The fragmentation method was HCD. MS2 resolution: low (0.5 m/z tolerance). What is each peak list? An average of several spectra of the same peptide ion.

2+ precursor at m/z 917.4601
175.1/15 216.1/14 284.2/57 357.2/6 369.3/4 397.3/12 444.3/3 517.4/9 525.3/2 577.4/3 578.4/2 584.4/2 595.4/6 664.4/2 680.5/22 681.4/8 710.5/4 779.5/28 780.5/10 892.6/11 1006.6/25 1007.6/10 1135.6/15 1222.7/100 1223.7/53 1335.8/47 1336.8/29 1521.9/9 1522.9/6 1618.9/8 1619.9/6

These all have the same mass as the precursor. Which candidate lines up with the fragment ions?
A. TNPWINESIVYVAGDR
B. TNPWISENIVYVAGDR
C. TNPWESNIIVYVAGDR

TNPWISENIVYVAGDR, option B.

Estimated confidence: very high, 99%
Assignments:
* 175.1 = y1+
* 517.4 = y5+
* 680.5 = y6+
* 779.5 = y7+
* 892.6 = y8+
* 1006.6 = y9+
* 1135.6 = y10+
* 1222.7 = y11+
* 1335.8 = y12+
* 1521.9 = y13+
* 1618.9 = y14+
* 216.1 = b2+
* 595.4 = b5-NH3+
* 584.4 = a5+
* 780.5 = y7+ M+1
* 1007.6 = y9+ M+1
* 1223.7 = y11+ M+1
* 1336.8 = y12+ M+1
* 1522.9 = y13+ M+1
* 1619.9 = y14+ M+1